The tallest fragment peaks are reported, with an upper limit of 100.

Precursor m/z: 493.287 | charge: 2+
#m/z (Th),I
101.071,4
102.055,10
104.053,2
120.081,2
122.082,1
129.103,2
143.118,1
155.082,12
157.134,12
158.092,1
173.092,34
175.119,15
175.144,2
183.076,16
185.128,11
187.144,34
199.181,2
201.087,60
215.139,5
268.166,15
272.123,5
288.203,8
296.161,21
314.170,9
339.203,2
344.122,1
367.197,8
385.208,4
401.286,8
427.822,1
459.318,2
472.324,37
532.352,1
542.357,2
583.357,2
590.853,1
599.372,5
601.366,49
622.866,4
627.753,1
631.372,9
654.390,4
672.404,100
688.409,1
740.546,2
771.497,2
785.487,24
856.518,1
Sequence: EAIAEALLR (99%)
Modifications: none
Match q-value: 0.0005
Fragment ions: 102.055 = a1 | 157.134 = int AI-CO | 158.092 = y1-NH3 | 173.092 = a2 | 175.119 = y1 | 183.076 = b2-H2O | 185.128 = int AI | 201.087 = b2 | 272.123 = int AEA | 288.203 = y2 | 296.161 = b3-H2O | 314.170 = b3 | 367.197 = b4-H2O | 385.208 = b4 | 401.286 = y3 | 472.324 = y4 | 583.357 = y5-H2O | 601.366 = y5 | 654.390 = y6-H2O | 672.404 = y6 | 785.487 = y7 | 856.518 = y8

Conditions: The sample originates from Mus musculus. Recorded for this sample: material: brain. Cleaved with trypsin. Instrument used: Q Exactive.